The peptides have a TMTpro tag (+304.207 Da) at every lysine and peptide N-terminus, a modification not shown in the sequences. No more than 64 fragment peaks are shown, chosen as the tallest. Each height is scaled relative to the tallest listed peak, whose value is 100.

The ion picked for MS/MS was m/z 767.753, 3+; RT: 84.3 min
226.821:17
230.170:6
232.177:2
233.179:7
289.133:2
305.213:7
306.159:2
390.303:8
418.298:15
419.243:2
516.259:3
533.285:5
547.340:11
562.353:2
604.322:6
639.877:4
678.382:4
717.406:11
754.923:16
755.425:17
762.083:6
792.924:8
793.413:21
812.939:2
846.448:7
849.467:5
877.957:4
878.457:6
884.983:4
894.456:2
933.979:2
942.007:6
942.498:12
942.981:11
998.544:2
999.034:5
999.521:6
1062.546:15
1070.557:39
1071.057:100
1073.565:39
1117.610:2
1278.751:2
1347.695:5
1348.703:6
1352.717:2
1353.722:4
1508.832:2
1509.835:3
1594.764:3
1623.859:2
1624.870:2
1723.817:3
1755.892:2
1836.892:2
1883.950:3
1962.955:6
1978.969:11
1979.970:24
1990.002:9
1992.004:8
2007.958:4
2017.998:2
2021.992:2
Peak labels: 289.13 y(2)-17 | 305.21 tag ion | 306.16 y(2) | 390.30 a(1) | 418.30 b(1) | 419.24 y(3) | 516.26 y(4)-17 | 533.29 y(4) | 547.34 b(2) | 604.32 y(5) | 639.88 y(8)^2 | 678.38 b(3) | 717.41 y(6) | 754.92 y(10)^2 | 755.43 y(10)^2 isotope | 762.08 p-17^3 | 792.92 b(8)^2 | 793.41 b(4) | 846.45 y(7) | 849.47 b(9)^2 | 877.96 y(12)^2 | 878.46 y(12)^2 isotope | 884.98 b(10)^2 | 894.46 b(5) | 942.01 b(11)^2 | 998.54 b(12)^2 | 1278.75 y(8) | 1508.83 y(10) | 1509.84 y(10) isotope | 1623.86 y(11) | 1624.87 y(11) isotope | 1883.95 y(13)
Rank 1: IEMDTEKELANLMR
Confidence in the match: 99%
PTMs: only the fixed ones | Chemical formula: C86[13C]14H171N21[15N]4O31S2 | Theoretical neutral mass: 2300.2365 Da | Bonds covered: 12 of 13 | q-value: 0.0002 | Organism: Bdellovibrio bacteriovorus | Measured neutral mass: 2300.237 Da | Residues the ladder does not order: M13-R14

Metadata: Sample source (organism): Bdellovibrio bacteriovorus HD100. Sample details: strain: HD100 and K-12 MG1655; material: cell pellet; genotype: wild type; medium: Ca/HEPES buffer. enzyme=trypsin. The instrument used was Orbitrap Fusion Lumos.